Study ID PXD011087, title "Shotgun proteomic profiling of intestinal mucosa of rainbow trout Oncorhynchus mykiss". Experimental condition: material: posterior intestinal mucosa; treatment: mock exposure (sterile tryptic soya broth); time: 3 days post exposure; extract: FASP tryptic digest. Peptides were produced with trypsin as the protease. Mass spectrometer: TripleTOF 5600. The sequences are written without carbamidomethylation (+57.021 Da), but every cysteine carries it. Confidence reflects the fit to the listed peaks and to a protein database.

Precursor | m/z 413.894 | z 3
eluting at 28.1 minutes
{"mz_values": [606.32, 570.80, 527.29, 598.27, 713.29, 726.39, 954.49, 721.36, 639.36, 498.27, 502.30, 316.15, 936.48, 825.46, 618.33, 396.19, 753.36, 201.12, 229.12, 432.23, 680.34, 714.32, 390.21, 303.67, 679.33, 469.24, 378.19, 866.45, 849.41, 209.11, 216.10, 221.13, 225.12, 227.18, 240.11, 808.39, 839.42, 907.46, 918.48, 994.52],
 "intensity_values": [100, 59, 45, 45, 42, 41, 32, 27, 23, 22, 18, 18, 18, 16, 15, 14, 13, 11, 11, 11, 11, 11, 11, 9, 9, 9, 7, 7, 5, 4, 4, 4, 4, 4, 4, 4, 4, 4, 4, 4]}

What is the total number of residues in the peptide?
Peptide length = 11 residues.

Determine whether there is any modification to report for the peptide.
Negative.

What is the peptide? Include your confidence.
{"VSVEVSHNLQK": "99%"}

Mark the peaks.
469.24 [y8-NH3^2]; 502.30 [y4]; 527.29 [y9^2]; 570.80 [y10^2]; 639.36 [y5]; 726.39 [y6]; 825.46 [y7]; 936.48 [y8-H2O]; 954.49 [y8]

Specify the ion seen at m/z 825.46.
The peak at m/z 825.46 is the ion y7, which here means the last 7 residues (VSHNLQK), charge 1+.

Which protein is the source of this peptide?
Serpin H1 (LOC110504077, A0A8C7UPG7), residues 296 to 306; the same sequence is also encoded elsewhere (other genes: 1).

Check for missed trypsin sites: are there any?
None.

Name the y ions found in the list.
y4, y5, y6, y7, y8, y9 and y10.